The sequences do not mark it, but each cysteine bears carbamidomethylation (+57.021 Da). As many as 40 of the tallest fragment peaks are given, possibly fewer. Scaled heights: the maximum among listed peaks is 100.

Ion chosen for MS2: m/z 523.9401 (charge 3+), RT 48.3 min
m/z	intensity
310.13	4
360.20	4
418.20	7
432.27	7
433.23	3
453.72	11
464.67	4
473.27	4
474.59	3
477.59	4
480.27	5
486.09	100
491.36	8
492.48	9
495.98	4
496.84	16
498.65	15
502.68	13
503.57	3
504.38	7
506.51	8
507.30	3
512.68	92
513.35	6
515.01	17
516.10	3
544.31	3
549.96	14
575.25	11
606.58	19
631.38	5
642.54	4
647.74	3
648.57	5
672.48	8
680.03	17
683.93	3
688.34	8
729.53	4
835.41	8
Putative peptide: NPM[Oxidation]IDEVINQKPR - highly likely, 90%
PTMs: oxidation on M3
Molecular formula: C66H112N20O22S
Calculated mass: 1568.7981 Da
Mass error: +0.3 ppm
Neutral mass: 1568.798 Da
Fragment annotation:
* 642.54 = y(5)
* 492.48 = y(8)++ +EVI
* 549.96 = y(9)++ +D
* 606.58 = y(10)++ +I
* 680.03 = y(11)++ +M[Oxidation]
* 453.72 = y(11)+++
* 486.09 = y(12)+++ +P
* 512.68 = b(9)-H2O++

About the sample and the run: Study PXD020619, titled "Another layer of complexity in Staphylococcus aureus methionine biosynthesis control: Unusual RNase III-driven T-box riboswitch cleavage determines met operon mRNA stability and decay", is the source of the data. The analysed material came from Staphylococcus aureus subsp. aureus str. Newman. Cleavage enzyme: trypsin. Ions fragmented via CID. The fragment scans are low resolution (about ±0.5 m/z).